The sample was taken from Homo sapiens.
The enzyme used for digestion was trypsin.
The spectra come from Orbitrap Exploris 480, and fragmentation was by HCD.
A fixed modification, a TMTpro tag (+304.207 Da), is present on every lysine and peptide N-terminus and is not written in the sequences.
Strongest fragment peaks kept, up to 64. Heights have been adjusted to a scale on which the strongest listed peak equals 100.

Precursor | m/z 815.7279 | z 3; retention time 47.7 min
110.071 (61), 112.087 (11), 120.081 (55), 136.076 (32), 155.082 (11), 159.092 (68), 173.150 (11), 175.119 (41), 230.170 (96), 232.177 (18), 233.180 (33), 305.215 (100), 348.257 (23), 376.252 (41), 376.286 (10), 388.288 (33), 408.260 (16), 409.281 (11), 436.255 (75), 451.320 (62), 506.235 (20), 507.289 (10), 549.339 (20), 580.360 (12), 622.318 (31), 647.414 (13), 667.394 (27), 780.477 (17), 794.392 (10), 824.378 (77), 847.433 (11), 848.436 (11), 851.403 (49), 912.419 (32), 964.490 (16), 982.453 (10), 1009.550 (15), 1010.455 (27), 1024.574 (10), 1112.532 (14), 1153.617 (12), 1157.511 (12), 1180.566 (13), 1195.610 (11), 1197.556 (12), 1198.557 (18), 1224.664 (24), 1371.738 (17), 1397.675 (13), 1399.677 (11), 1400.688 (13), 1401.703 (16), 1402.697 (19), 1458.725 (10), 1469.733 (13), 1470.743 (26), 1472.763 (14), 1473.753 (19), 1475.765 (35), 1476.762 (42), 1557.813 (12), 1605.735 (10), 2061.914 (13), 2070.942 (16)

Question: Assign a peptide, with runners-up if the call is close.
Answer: {"AMDSDWFAENYM(ox)GRK": "99%"}

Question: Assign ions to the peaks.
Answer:
112.087: immonium R-NH3
120.081: immonium F
136.076: immonium Y
159.092: immonium W
305.215: whole tag
348.257: a1
376.252: b1
451.320: y1
507.289: b2
622.318: b3
647.414: y3-NH3
824.378: b5
1010.455: b6
1224.664: y8-CH4SO
1371.738: y9-CH4SO
1557.813: y10-CH4SO

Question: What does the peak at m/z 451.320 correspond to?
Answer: The ion y1 accounts for m/z 451.320: the last residue (K), charge 1+.